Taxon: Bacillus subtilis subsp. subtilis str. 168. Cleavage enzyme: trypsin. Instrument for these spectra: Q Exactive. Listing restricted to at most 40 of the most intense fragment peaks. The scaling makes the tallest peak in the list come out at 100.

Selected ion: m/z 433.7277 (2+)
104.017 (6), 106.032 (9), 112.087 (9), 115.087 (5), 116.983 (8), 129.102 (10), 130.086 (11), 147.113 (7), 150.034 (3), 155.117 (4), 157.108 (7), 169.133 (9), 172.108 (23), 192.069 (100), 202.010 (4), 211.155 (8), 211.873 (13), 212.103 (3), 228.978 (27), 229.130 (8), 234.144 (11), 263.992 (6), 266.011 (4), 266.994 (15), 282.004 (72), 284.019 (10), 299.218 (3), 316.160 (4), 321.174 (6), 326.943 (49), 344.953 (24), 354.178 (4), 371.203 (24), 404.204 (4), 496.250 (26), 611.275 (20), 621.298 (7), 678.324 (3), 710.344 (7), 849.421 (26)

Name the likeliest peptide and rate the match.
RVDYSGR[Methyl] (probable, 90%)

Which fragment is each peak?
immonium R-17 = 112.087, y1-17 = 172.108, y2-17 = 229.130, y3-17 = 316.160, b3-17 = 354.178, b3 = 371.203, y4 = 496.250, y5 = 611.275, b5 = 621.298, b6 = 678.324, y6 = 710.344

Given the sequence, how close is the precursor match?
m/z (calc) = 433.7276; error = +0.3 ppm.

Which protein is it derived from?
DNA-directed RNA polymerase subunit beta' (rpoC, P37871), residues 335 to 341.

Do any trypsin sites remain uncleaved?
1; cleavage was missed after R1.